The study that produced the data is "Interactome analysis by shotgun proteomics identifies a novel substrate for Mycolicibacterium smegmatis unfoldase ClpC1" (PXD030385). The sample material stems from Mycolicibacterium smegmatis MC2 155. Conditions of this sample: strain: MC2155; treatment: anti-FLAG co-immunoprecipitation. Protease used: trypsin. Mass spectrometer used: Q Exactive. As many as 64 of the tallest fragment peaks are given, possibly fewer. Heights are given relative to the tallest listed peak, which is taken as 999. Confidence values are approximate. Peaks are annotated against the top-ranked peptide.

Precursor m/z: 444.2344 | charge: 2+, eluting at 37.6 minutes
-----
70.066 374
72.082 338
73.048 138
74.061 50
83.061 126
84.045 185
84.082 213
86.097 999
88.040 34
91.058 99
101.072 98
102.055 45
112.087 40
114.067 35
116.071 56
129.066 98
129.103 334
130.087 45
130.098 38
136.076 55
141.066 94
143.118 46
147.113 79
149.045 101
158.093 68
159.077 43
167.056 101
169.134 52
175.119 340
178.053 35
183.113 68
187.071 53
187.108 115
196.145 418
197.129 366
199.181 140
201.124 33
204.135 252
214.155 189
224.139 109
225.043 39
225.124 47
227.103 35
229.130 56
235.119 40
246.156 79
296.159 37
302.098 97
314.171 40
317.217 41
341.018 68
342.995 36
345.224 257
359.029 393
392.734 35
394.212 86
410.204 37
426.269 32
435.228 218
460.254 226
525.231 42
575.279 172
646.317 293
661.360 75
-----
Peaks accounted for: y1 +R at 175.119, y2 +A at 246.156, y3 +V at 345.224, y4 +D at 460.254, y5 +D at 575.279, y6 +A at 646.317, y1-NH3 at 158.093, y2-NH3 at 229.130, b2-H2O at 224.139, b2-NH3 at 225.124, b3-NH3 at 296.159, b4-H2O at 410.204, b5-H2O at 525.231, a1 at 101.072, a2 at 214.155, p-H2O(2+) at 435.228, int AD-CO at 159.077, int AD at 187.071, int ADD at 302.098, imm V at 72.082, imm Q-NH3 at 84.045, imm L/I at 86.097, imm D at 88.040, imm R-NH3 at 112.087
Rank 1: QLADDVAR
Assignment confidence: 0.99
Modifications: none | Precursor error: +3.8 ppm | Backbone bonds with an ion: 6 of 7 | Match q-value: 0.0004 | Source protein: Inositol-3-phosphate synthase (ino1, A0R7G6) | Species: Mycolicibacterium smegmatis